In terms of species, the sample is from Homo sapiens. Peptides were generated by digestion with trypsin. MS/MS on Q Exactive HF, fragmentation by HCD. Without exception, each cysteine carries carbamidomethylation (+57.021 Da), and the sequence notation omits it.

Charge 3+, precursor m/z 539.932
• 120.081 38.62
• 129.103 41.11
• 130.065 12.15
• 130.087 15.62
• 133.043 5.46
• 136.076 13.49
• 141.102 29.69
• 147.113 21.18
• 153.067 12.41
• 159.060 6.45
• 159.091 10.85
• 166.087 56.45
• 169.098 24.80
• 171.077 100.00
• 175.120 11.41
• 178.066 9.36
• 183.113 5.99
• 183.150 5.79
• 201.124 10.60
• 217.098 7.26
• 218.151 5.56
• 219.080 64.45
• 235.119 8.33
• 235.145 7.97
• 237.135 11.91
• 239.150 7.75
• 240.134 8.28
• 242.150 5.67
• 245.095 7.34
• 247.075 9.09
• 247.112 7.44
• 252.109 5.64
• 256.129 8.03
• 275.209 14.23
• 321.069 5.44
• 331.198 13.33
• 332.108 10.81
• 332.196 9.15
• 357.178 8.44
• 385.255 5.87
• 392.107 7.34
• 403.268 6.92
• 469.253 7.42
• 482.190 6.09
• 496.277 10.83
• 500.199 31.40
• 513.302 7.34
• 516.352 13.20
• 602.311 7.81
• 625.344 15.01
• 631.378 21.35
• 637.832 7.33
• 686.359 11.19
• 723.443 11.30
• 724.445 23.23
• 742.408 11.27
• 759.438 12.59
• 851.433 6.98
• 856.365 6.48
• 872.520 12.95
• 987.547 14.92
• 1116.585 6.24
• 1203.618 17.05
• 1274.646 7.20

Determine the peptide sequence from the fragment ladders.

The precursor, m/z 539.932 with charge state 3+, has neutral mass 1616.774 Da.

y-ion ladder, read starting at the C-terminus, from H2O plus a proton (19.018):
y1 147.113: +128.095 = K
y2 275.209: +128.096 = K
y3 403.268: +128.059 = Q
y4 516.352: +113.084 = L/I
y5 631.378: +115.026 = D
y6 759.438: +128.060 = Q
y7 872.520: +113.082 = L/I
y8 987.547: +115.027 = D
y9 1116.585: +129.038 = E
y10 1203.618: +87.033 = S
y11 1274.646: +71.028 = A
From the final y ion to the full peptide (MH+): 343.14 = an unread stretch

Together the steps give [gap 343.14]ASEDLQDLQKK, with each open stretch written as its mass. Leu and Ile weigh the same, so both are written L.

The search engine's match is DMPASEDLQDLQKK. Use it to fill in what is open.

DMP accounts for the 343.14 gap (calc. 343.120).
The peptide's calculated mass is 1616.772 Da.

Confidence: firm, 99%
Fragment assignments: 129.103 [y1-H2O+] | 130.087 [y1-NH3+] | 147.113 [y1+] | 219.080 [a2+] | 247.075 [b2+] | 256.129 [int. PAS] | 275.209 [y2+] | 332.108 [int. SED] | 357.178 [int. DLQ] | 385.255 [y3-H2O+] | 403.268 [y3+] | 500.199 [int. PASED] | 516.352 [y4+] | 602.311 [y10++] | 631.378 [y5+] | 637.832 [y11++] | 686.359 [y12++] | 742.408 [y6-NH3+] | 759.438 [y6+] | 872.520 [y7+] | 987.547 [y8+] | 1116.585 [y9+] | 1203.618 [y10+] | 1274.646 [y11+]